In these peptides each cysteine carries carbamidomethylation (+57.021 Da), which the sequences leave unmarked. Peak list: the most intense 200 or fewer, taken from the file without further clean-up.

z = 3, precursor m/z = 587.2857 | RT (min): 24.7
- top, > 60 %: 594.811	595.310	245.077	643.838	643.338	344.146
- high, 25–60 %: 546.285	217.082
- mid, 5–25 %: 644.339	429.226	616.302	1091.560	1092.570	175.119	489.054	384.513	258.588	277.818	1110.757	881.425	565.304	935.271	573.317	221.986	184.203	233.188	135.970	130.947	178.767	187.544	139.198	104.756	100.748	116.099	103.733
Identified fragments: 175.119: y1 +R, 616.302: y5, 881.425: y7 +QH, 1091.560: y9 +PL, 546.285: y9^2, 594.811: y10^2 +P, 643.338: y11^2 +P, 245.077: b2 +DE, 344.146: b3 +V, 217.082: a2, 573.317: int PPLQH, 595.310: y10^2 isotope, 643.838: y11^2 isotope, 644.339: y11^2 2nd isotope, 1092.570: y9 isotope
Rank 1: DEVMPPPLQHPQTDR (almost certain)
Modified residues: none; Molecular formula: C75H118N22O25S; Explained intensity: 76%; Bonds covered: 8 of 14; Species: Homo sapiens; Neutral mass: 1758.835 Da; Stretches of unproven order: D1-E2, P7-L8, Q9-H10, P11-D14

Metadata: The sample comes from Homo sapiens. The digestion used trypsin. The instrument used was Orbitrap Fusion Lumos.